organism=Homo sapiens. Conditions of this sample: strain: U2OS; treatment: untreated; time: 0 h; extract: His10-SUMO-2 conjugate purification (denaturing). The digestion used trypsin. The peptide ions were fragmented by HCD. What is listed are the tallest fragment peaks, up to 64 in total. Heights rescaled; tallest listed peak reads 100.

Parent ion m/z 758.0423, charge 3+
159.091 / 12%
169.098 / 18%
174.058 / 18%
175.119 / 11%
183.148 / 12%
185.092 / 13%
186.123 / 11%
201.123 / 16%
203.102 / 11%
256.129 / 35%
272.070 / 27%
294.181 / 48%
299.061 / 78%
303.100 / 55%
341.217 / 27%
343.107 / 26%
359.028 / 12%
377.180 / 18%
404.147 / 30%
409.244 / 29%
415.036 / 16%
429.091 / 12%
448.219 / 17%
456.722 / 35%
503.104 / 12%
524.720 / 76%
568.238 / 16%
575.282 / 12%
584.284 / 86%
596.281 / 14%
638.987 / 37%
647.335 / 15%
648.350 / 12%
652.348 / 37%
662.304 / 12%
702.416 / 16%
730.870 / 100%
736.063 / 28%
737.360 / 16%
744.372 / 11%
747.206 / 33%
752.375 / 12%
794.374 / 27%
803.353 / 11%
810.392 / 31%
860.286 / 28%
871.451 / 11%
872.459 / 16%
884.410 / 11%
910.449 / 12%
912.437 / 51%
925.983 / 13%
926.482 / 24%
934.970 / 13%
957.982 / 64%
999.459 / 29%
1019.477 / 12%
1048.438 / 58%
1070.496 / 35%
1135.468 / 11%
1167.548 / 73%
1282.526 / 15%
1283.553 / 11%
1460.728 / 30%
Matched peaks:
* 174.058 = b1
* 175.119 = y1
* 256.129 = int. PAS
* 294.181 = int. PPV
* 303.100 = b2
* 404.147 = b3
* 409.244 = int. PTPL
* 456.722 = y8 2+
* 575.282 = y11-H2O 2+
* 584.284 = y11 2+
* 730.870 = y14 2+
* 752.375 = p-NH3 3+
* 794.374 = b7-H2O
* 912.437 = y8
* 925.983 = y18-H2O 2+
* 926.482 = y18-NH3 2+
* 934.970 = y18 2+
* 999.459 = y9
* 1070.496 = y10
* 1167.548 = y11
* 1460.728 = y14
ID: [Acetyl]-METPTPLPPVPASPTC[Carbamidomethyl]NPAPR
Confidence: good
Other candidates: -
Mods: acetylation on the N-terminus and carbamidomethylation on C16
Monoisotopic mass: 2271.1028 Da
Matched intensity: 45%
Cleavages seen: 9 of 20
Protein: Zinc finger and BTB domain-containing protein 9 (ZBTB9, Q96C00)
Residues: 1-21
Protein's organism: Homo sapiens
Residues whose order the peaks leave open: P4-L7, P8-V10, P14-P20